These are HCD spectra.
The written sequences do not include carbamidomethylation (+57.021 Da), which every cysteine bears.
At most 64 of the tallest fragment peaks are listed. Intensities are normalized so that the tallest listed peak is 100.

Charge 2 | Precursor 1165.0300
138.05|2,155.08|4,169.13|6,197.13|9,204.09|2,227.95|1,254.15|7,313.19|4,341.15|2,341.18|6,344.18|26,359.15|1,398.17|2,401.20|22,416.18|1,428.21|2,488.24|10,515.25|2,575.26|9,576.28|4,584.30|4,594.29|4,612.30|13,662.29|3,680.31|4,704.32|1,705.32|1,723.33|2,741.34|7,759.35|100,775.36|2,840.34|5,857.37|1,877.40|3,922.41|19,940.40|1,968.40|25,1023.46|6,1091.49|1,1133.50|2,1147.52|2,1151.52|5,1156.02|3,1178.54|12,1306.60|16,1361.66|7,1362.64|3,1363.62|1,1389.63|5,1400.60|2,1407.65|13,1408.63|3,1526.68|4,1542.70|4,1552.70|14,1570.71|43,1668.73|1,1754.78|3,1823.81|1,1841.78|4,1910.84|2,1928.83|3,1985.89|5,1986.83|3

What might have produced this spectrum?
GIGEWHCQPLQTYPSSSGPVE
Match confidence: 99%
Not ruled out: none found

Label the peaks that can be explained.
{"759.35": "y8+", "1570.71": "b13+", "344.18": "y3+", "968.40": "b8+", "401.20": "y4+", "922.41": "y9+", "1306.60": "b11+", "1552.70": "b13-H2O+", "1407.65": "b12+", "1178.54": "b10+", "488.24": "y5+", "197.13": "int PV", "575.26": "y6+", "741.34": "y8-H2O+", "254.15": "int GPV", "1361.66": "y13+", "169.13": "int PV-CO", "341.18": "int SGPV", "1023.46": "y10+", "1389.63": "b12-H2O+", "1151.52": "y11+", "840.34": "b7+", "1985.89": "b18+", "155.08": "int GP", "680.31": "b6+", "1542.70": "a13+", "1928.83": "b17+", "1754.78": "b15+", "1156.02": "prec-H2O++", "662.29": "y7+", "1910.84": "b17-H2O+", "1133.50": "y11-H2O+", "1091.49": "b20++", "359.15": "int PSSS", "940.40": "a8+", "416.18": "int PSSSG", "1823.81": "b16-H2O+", "704.32": "b12++"}

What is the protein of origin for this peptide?
Fibronectin (FN1, P02751), residues 593 to 613.

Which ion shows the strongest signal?
The ion observed at m/z 759.35 is y8+. It represents the last 8 residues (PSSSGPVE), charge 1+.